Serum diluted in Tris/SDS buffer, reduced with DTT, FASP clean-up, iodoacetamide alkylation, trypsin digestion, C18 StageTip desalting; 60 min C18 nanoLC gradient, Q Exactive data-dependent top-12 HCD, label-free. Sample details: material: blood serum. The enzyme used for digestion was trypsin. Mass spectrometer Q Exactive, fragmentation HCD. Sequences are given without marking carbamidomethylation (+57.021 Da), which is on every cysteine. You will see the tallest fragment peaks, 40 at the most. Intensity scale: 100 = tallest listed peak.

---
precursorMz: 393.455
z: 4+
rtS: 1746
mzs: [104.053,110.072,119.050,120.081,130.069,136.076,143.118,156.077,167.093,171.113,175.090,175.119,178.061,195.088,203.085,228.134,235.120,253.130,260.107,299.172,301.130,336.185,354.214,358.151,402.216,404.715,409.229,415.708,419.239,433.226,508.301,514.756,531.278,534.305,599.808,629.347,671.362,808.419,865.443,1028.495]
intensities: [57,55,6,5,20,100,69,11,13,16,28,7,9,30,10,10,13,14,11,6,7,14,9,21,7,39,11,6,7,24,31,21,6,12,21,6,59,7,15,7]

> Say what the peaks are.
{"y(1) +H": 156.077, "y(2) +P": 253.130, "y(3) +R": 409.229, "y(4) +V": 508.301, "y(5) +Y": 671.362, "y(5)++": 336.185, "y(6) +H": 808.419, "y(6)++": 404.715, "y(7) +G": 865.443, "y(7)++": 433.226, "y(8) +Y": 1028.495, "y(8)++": 514.756, "y(10)++ +GL": 599.808, "b(2) +MA": 203.085, "b(3) +G": 260.107, "y(2)-H2O": 235.120, "a(2)": 175.090, "internal GL-CO": 143.118, "internal GH-CO": 167.093, "internal GL": 171.113, "internal GH": 195.088, "internal GLG": 228.134, "internal AGLG": 299.172, "internal HY": 301.130, "internal YGH": 358.151, "internal YVR": 419.239, "M immonium": 104.053, "H immonium": 110.072, "Y immonium": 136.076}

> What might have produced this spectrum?
  MAGLGLYGHYVRPH [99%]

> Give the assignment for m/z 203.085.
Peak m/z 203.085 -> b(2): the first 2 residues (MA), charge 1+.